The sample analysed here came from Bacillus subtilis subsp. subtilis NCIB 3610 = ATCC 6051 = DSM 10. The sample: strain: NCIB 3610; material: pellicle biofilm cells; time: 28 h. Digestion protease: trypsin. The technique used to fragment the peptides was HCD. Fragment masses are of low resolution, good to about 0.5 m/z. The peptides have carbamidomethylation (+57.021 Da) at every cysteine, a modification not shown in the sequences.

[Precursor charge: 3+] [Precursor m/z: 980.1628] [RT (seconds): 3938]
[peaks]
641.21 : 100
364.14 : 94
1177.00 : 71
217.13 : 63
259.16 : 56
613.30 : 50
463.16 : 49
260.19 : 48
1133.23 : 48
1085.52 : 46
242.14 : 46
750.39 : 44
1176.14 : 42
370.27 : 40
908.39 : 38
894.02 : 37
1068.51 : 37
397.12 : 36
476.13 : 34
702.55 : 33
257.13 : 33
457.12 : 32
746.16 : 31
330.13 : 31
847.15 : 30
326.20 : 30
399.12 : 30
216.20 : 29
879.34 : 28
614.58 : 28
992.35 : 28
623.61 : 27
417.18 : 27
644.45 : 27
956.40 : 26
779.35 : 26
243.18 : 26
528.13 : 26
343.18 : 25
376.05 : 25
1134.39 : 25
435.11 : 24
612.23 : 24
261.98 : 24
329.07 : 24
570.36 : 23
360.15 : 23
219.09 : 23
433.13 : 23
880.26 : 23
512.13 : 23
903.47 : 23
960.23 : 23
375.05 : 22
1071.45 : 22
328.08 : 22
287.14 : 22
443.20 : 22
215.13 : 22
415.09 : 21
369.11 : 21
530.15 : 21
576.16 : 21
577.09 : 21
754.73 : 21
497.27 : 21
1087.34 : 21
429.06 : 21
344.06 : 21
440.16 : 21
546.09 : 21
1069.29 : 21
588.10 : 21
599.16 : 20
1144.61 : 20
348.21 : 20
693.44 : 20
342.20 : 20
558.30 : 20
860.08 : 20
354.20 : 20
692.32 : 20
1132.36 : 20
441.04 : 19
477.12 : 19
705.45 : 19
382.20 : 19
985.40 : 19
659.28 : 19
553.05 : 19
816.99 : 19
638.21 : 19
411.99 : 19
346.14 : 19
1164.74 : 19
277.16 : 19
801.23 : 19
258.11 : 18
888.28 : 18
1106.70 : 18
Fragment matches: y2 at 260.19, y4 at 476.13, y5 at 613.30, y6 at 750.39, y7 at 879.34, y15²⁺ at 847.15, y16²⁺ at 903.47, y17²⁺ at 960.23, y19²⁺ at 1068.51, y21²⁺ at 1176.14, b3 at 242.14, b4 at 370.27, b5 at 457.12, b13²⁺ at 659.28, b18-H2O²⁺ at 908.39, a4 at 342.20, b5-NH3 or y7²⁺ at 440.16, y12²⁺ or b14²⁺ at 702.55
Candidate: IGAQSMSESEIIASMLGQLIEHHTDLK
Estimated probability: 99%
Elemental formula: C125H208N34O43S2
Explained intensity: 22%
Bond coverage: 14 of 26
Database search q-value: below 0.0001
Taxon: Bacillus subtilis